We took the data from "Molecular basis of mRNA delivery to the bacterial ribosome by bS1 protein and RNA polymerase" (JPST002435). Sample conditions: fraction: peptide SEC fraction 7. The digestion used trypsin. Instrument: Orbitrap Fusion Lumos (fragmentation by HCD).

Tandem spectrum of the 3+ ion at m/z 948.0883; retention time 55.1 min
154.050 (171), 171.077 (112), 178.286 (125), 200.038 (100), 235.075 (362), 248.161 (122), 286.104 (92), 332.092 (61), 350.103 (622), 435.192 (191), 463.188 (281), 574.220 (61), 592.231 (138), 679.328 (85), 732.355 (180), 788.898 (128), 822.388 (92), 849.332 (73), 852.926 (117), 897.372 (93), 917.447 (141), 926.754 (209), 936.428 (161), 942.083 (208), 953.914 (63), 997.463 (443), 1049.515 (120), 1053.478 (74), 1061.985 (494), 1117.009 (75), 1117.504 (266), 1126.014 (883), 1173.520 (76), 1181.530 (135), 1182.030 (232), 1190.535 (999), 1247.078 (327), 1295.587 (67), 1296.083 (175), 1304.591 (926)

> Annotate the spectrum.
y2 +TK at 248.161, y6 at 679.328, y7 +E[Methyl] at 822.388, y8 +N at 936.428, y9 +L at 1049.515, y12 2+ +REE at 732.355, y13 2+ +L at 788.898, y14 2+ +Q at 852.926, y15 2+ +E at 917.447, y16 2+ +C[Carbamidomethyl] at 997.463, y17 2+ +E at 1061.985, y18 2+ +Q at 1126.014, y19 2+ +E at 1190.535, y20 2+ +L at 1247.078, y21 2+ +D at 1304.591, b2 +SM[Oxidation] at 235.075, b3 +D at 350.103, b4 +L at 463.188, b5 +E at 592.231, b7 +QE at 849.332, b14 2+ at 897.372, b15 2+ +L at 953.914, y17-NH3 2+ at 1053.478, y18-H2O 2+ at 1117.009, y18-NH3 2+ at 1117.504, y19-H2O 2+ at 1181.530, y19-NH3 2+ at 1182.030, y21-H2O 2+ at 1295.587, y21-NH3 2+ at 1296.083, b2-CH4SO at 171.077, b3-CH4SO at 286.104, b3-H2O at 332.092, b5-H2O at 574.220, a4 at 435.192, precursor-CH4SO 3+ at 926.754, precursor-H2O 3+ at 942.083

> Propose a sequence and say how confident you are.
SM[Oxidation]DLEQEC[Carbamidomethyl]EQLREELNE[Methyl]TNSETK (0.85); else something else (0.15)

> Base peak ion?
m/z 1190.535 is assigned as y19 2+, that is, the last 19 residues (EQECEQLREELNETNSETK), charge 2+.

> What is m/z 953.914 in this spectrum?
At m/z 953.914 the ion is b15 2+, which denotes the first 15 residues (SMDLEQECEQLREEL), charge 2+.

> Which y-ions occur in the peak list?
y2, y6, y7, y8, y9, y12, y13, y14, y15, y16, y17, y18, y19, y20 and y21.